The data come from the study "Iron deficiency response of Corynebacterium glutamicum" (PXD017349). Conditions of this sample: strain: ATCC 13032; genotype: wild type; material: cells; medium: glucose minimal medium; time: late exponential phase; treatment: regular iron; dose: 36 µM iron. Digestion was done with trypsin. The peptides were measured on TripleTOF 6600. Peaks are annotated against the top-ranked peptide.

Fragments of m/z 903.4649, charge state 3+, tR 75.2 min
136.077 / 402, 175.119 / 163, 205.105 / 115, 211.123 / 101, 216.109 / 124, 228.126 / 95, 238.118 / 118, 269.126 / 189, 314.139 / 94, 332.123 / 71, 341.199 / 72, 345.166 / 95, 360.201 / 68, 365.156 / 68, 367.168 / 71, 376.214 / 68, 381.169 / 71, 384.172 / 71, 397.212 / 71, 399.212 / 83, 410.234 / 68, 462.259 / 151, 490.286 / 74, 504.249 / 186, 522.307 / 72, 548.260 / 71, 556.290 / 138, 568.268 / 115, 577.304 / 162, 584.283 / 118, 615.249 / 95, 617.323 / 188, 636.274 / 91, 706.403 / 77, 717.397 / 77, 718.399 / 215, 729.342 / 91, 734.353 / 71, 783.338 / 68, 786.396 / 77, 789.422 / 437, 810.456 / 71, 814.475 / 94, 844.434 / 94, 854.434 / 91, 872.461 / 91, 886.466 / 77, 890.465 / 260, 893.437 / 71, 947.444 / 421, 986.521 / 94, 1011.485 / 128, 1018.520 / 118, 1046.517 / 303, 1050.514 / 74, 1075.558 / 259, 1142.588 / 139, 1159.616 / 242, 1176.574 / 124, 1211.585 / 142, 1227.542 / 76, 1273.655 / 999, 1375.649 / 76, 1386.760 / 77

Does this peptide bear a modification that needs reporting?
Nope.

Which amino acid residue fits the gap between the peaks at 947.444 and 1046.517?
The distance between the peaks is 99.073, which fits the residue mass of valine (V), 99.068.

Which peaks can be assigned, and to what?
Y immonium 136.08
y1 175.12
y3 360.20
y4-H2O 399.21
y5 504.25
b5 577.30
y8 789.42
y9-H2O 872.46
y9 890.47
b9 947.44
y10 1018.52
b10 1046.52
y11 1075.56
b11-NH3 1142.59
b11 1159.62
y12 1176.57
y13 1273.66
y14 1386.76

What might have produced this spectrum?
KSVFDGPTDVLYLPTGQTATLSGQGR (0.99)